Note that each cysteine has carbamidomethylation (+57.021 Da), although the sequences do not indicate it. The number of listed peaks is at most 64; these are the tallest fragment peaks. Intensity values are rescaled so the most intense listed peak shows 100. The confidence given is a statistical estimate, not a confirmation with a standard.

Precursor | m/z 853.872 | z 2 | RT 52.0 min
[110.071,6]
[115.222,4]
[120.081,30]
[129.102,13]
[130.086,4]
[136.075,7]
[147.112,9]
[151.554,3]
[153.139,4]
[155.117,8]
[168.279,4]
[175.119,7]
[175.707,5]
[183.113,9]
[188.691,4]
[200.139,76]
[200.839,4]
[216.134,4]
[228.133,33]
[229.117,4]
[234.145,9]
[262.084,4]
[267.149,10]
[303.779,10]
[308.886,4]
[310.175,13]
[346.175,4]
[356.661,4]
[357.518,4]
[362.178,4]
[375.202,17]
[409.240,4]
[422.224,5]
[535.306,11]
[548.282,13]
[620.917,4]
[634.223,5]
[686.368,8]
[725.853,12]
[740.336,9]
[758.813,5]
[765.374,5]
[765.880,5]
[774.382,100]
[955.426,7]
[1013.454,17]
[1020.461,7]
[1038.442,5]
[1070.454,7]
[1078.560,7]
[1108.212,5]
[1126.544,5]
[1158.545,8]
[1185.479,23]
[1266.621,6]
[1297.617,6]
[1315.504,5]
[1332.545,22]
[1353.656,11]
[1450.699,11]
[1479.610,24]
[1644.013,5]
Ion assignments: 147.112 [y1]; 310.175 [y2]; 409.240 [y3]; 740.336 [y6]; 955.426 [y8]; 1070.454 [y9]; 1185.479 [y10]; 1332.545 [y11]; 1479.610 [y12]; 228.133 [b2]; 375.202 [b3]; 129.102 [y1-H2O]; 130.086 [y1-NH3]; 200.139 [a2]; 262.084 [internal TC]; 120.081 [Imm-F]; 136.075 [Imm-Y]
Candidate sequences:
  NIFFDDNTCGNVYK (almost certain, 99%)
Mods: only the fixed ones; Calculated mass: 1705.7406 Da; Bond coverage: 9 of 13; From protein: Cuticle collagen 1-like (LOC116299669, A0A6P8IDG1); Residues: 237-250; Measured neutral mass: 1705.729 Da; Residues the ladder does not order: N1-I2, N7-T8, C9-N11

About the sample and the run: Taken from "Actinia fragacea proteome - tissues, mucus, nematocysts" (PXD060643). Biological source: Actinia fragacea. Experimental condition: extract: SDT buffer protein extract, trypsin digest. Proteins were proteolysed with trypsin. Instrument: Q Exactive HF, HCD.